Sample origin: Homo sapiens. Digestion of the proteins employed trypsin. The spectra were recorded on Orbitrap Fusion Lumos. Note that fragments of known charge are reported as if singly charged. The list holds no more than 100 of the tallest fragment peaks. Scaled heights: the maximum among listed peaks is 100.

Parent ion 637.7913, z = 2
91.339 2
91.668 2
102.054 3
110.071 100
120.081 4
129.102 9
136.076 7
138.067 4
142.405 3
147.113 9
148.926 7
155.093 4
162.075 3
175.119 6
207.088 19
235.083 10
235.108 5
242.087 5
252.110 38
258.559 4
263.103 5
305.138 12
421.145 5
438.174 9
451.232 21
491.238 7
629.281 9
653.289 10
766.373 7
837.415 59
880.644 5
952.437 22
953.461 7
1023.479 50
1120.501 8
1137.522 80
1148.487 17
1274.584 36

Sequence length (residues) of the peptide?
Residue count: 11.

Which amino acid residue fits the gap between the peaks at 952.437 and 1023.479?
Difference 71.042, in line with alanine (A) (residue mass 71.037).

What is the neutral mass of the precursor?
M = (m/z − 1.00728) × 2 = 1273.568 Da.

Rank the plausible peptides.
HNADALSDRFE, probability 99%

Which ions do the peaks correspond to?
{"Imm-E": 102.054, "Imm-H": 110.071, "Imm-F": 120.081, "b2-NH3": 235.083, "b2": 252.110, "b3-H2O": 305.138, "b4-NH3": 421.145, "b4": 438.174, "y3": 451.232, "parent-NH3^2": 629.281, "y5": 653.289, "y6": 766.373, "y7": 837.415, "y8": 952.437, "y9": 1023.479, "y10-NH3": 1120.501, "y10": 1137.522, "parent": 1274.584}

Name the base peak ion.
m/z 110.071 corresponds to Imm-H, i.e. the immonium ion of histidine.

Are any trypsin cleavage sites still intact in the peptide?
Missed cleavage count: 1; located after R9.